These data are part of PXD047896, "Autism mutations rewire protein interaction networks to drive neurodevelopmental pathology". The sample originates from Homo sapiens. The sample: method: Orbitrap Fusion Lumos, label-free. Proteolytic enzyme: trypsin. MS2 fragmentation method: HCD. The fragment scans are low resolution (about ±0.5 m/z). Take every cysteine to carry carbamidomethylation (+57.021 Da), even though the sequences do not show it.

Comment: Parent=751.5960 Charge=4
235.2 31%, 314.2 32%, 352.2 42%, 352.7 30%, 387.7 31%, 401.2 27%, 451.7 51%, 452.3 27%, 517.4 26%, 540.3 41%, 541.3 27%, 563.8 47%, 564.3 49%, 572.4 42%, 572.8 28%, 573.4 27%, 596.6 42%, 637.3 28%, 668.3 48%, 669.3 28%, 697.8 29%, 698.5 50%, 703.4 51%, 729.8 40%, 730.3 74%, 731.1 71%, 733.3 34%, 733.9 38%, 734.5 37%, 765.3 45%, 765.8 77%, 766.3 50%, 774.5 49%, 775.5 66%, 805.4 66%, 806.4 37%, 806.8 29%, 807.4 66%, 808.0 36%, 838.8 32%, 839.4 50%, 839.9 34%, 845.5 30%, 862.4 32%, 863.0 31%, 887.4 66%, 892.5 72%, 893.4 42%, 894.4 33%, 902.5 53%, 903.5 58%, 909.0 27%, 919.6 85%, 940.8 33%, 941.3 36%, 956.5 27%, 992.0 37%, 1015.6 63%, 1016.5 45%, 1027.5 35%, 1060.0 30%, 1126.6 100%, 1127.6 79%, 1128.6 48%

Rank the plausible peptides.
LAPSFSFHAAGLQM[Oxidation]AGQM[Oxidation]PHSHQYSDR 0.98

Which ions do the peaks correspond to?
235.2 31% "none", 314.2 32% "none", 352.2 42% "none", 352.7 30% "none", 387.7 31% "none", 401.2 27% "none", 451.7 51% "none", 452.3 27% "none", 517.4 26% "none", 540.3 41% "y4", 541.3 27% "none", 563.8 47% "none", 564.3 49% "none", 572.4 42% "none", 572.8 28% "none", 573.4 27% "none", 596.6 42% "none", 637.3 28% "y10²⁺", 668.3 48% "y5", 669.3 28% "none", 697.8 29% "none", 698.5 50% "none", 703.4 51% "none", 729.8 40% "none", 730.3 74% "none", 731.1 71% "none", 733.3 34% "none", 733.9 38% "none", 734.5 37% "none", 765.3 45% "y13²⁺", 765.8 77% "none", 766.3 50% "none", 774.5 49% "none", 775.5 66% "none", 805.4 66% "y6", 806.4 37% "y6 iso1", 806.8 29% "none", 807.4 66% "none", 808.0 36% "none", 838.8 32% "y14²⁺", 839.4 50% "none", 839.9 34% "none", 845.5 30% "none", 862.4 32% "none", 863.0 31% "none", 887.4 66% "none", 892.5 72% "y7", 893.4 42% "y7 iso1", 894.4 33% "none", 902.5 53% "none", 903.5 58% "none", 909.0 27% "none", 919.6 85% "none", 940.8 33% "none", 941.3 36% "none", 956.5 27% "none", 992.0 37% "none", 1015.6 63% "none", 1016.5 45% "none", 1027.5 35% "none", 1060.0 30% "none", 1126.6 100% "y9", 1127.6 79% "none", 1128.6 48% "none"

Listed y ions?
y4, y5, y6, y7, y9, y10, y13 and y14.

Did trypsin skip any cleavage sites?
No.

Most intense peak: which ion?
You are looking at y9 at m/z 1126.6, which corresponds to the last 9 residues (PHSHQYSDR), charge 1+.